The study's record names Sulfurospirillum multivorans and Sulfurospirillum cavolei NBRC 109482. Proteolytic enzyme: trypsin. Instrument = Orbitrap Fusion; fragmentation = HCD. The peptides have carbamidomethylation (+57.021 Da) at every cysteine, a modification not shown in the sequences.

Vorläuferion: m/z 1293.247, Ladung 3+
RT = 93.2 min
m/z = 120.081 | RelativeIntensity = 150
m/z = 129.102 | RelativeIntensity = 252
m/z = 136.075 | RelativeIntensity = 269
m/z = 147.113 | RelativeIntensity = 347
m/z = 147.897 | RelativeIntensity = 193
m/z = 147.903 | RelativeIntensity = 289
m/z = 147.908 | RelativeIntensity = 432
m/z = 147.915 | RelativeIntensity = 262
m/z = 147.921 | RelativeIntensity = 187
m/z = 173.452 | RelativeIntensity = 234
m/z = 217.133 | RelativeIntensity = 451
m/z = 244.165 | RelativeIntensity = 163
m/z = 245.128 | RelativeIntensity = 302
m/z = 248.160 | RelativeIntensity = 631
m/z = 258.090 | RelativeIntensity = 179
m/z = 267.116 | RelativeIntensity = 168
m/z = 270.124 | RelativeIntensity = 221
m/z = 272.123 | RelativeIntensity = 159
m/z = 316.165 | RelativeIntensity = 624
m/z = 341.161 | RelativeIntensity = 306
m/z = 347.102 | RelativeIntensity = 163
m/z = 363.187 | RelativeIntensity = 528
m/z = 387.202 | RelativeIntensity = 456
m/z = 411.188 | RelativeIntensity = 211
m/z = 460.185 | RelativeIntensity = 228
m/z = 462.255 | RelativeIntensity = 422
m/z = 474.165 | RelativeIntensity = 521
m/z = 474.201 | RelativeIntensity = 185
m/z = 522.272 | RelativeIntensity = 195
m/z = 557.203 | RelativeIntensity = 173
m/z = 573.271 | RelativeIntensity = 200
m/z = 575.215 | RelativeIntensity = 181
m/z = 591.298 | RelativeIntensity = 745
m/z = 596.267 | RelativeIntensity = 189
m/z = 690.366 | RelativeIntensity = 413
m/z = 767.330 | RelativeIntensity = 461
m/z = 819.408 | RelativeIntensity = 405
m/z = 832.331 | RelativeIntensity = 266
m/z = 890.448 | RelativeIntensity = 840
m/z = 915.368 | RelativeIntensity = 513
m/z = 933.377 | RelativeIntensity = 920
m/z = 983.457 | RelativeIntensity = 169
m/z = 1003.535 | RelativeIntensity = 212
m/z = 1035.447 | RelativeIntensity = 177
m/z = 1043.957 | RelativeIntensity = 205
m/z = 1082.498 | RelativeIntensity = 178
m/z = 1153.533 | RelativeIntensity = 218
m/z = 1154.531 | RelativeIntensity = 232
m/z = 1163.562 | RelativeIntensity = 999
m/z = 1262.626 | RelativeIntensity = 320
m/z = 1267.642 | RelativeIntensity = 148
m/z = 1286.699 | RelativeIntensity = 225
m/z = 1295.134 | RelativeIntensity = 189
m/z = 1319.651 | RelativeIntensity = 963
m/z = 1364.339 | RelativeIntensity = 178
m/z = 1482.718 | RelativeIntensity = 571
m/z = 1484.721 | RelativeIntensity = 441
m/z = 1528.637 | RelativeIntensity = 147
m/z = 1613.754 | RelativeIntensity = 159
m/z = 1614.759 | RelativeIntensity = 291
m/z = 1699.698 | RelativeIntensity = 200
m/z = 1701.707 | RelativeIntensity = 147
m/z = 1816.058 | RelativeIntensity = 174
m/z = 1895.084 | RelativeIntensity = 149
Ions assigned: 147.113 -> y1, 248.160 -> y2, 363.187 -> y3, 462.255 -> y4, 591.298 -> y5, 690.366 -> y6, 819.408 -> y7, 890.448 -> y8, 1003.535 -> y9, 1163.562 -> y10, 1262.626 -> y11, 1319.651 -> y12, 1482.718 -> y13, 832.331 -> b7, 933.377 -> b8, 1528.637 -> b14, 1699.698 -> b16, 129.102 -> y1-H2O, 270.124 -> b2-H2O, 341.161 -> b3-H2O, 915.368 -> b8-H2O, 217.133 -> int. PF-CO, 245.128 -> int. PF, 258.090 -> int. PC, 316.165 -> int. PFA, 387.202 -> int. PFAA, 411.188 -> int. DTPP, 474.165 -> int. PCTD, 474.201 -> int. CIAE, 575.215 -> int. PCTDT, 596.267 -> int. PPTDGQ, 120.081 -> imm F, 136.075 -> imm Y
Suggested sequence: WTAPCTDTPPTDGQGNPFAAYM[+15.9949]YGVCIAEVEVDTK, secure
Chemical formula: C169H249N41O58S3
Calculated monoisotopic mass: 3876.6957 Da
Bond coverage: 17 of 34
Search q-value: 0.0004
From protein: Aldehyde oxidoreductase (SMUL_2101, A0AA86AMD8)
Position in protein: 746-780
Protein's organism: Sulfurospirillum multivorans
Neutral mass: 3876.719 Da